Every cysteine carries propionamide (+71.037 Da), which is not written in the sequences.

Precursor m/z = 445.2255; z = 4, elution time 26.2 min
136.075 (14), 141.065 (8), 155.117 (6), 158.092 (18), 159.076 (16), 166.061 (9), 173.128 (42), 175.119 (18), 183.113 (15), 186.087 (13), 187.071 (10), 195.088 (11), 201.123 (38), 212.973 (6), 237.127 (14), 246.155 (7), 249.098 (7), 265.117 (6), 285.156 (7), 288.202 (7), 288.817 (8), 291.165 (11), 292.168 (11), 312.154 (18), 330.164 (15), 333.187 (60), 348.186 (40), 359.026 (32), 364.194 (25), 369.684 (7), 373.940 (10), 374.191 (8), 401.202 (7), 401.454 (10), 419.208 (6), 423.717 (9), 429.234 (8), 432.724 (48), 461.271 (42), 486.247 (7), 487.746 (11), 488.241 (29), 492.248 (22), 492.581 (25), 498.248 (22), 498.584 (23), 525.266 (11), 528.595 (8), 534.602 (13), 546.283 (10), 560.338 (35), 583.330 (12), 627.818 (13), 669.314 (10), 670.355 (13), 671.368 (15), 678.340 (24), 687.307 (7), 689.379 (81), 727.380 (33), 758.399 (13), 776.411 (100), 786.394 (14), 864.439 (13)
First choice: N(+0.98)AVHTYVQHGSHLSAR [70%]; else NAVHTYVQHGSHLSAR as its M+1 isotope [20%]
The 1 Da shift has two readings: isotope or deamidation.
Protein's organism: Bos taurus
Labelled peaks, taking the likeliest candidate: 175.119 (y1+), 246.155 (y2+), 333.187 (y3+), 583.330 (y5+), 292.168 (y5++), 670.355 (y6+), 727.380 (y7+), 364.194 (y7++), 864.439 (y8+), 432.724 (y8++), 288.817 (y8+++), 546.283 (y10++), 627.818 (y11++), 678.340 (y12++), 498.248 (y13+++), 373.940 (y13++++), 187.071 (b2+), 687.307 (b6+), 158.092 (y1-NH3+), 423.717 (y8-H2O++), 487.746 (y9-H2O++), 488.241 (y9-NH3++), 159.076 (a2+), 136.075 (Imm-Y), 374.191 (y13++++ iso1), 498.584 (y13+++ iso1)

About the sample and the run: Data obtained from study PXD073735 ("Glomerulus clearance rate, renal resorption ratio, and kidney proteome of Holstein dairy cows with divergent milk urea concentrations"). Species: Bos taurus. Experimental condition: strain: German Holstein; material: kidney cortex and medulla; medium: total mixed ration, 15% crude protein. Digestion was done with trypsin. Recorded on Q Exactive HF.